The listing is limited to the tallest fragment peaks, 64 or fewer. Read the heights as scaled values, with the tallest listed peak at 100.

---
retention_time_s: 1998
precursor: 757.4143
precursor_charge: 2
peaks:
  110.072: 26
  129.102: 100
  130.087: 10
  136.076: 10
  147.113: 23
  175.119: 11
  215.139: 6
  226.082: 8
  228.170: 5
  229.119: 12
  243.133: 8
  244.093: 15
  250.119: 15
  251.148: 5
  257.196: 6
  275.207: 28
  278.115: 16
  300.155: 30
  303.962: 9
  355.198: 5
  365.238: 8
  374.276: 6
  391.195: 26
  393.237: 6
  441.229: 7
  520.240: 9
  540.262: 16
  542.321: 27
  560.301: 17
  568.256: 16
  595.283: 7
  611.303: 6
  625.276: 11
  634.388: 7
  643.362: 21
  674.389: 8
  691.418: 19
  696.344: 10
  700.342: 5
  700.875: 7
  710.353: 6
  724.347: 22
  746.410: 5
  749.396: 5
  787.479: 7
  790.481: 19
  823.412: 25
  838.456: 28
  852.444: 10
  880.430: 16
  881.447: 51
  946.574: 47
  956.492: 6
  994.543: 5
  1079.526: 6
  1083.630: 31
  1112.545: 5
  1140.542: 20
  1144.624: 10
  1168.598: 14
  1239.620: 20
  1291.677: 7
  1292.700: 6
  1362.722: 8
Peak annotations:
m/z 129.10: y1-H2O
m/z 946.57: y9
m/z 1083.63: y10
m/z 300.16: b3
m/z 275.21: y2
m/z 542.32: y10(2+)
m/z 110.07: H immonium
m/z 823.41: b8
m/z 147.11: y1
m/z 724.35: b7
m/z 643.36: y12(2+)
m/z 1239.62: b12
m/z 1140.54: b11
m/z 790.48: y7
m/z 691.42: y6
m/z 568.26: b5
m/z 540.26: a5
m/z 880.43: b9
m/z 229.12: b2
m/z 625.28: b6
m/z 852.44: a9
m/z 136.08: Y immonium
m/z 130.09: y1-NH3
m/z 674.39: y6-NH3
m/z 634.39: y5
m/z 700.88: y13(2+)
m/z 611.30: b12-H2O(2+)
m/z 257.20: y2-H2O
m/z 374.28: y3
m/z 228.17: int. VK
Proposed sequence: IDAMHGVVGPYVKK
Chance of being right: 99%
Calculated mass: 1512.8123 Da
From protein: Phosphoglucomutase-1 (Pgm1, Q9D0F9)
Location: 222-235
Measured neutral mass: 1512.814 Da

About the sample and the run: Biological source: Mus musculus. The protease used was trypsin. Fragment spectra were generated by HCD and measured on Q Exactive HF.